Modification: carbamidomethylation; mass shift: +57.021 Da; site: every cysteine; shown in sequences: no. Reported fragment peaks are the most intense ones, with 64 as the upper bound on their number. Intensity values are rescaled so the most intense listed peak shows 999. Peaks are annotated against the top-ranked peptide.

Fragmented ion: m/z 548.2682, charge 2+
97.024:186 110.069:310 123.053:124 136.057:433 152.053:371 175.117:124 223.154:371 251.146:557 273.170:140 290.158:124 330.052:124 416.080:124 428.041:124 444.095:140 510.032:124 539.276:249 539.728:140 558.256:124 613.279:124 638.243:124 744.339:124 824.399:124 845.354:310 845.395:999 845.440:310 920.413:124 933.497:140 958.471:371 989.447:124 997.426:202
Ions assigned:
110.069: H immonium
175.117: y1+
223.154: a2+
251.146: b2+
558.256: y4+
744.339: y6+
845.395: y7+
958.471: y8+
Proposed peptide: HITADGYYR (98%)
Formula: C49H70N14O15
Precursor mass error: +6.7 ppm
Explained intensity: 43%
Backbone bonds with an ion: 5 of 8
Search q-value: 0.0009
Protein: Large ribosomal subunit protein bL32 (rpmF, P0A7N5)
Residues whose order the peaks leave open: A4-D5, G6-Y8

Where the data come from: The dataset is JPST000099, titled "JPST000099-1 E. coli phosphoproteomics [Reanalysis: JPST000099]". The sample was obtained from Escherichia coli. The sample: extract: phosphopeptide enrichment. Digest: trypsin. The mass spectrometer used for acquisition was TripleTOF 5600.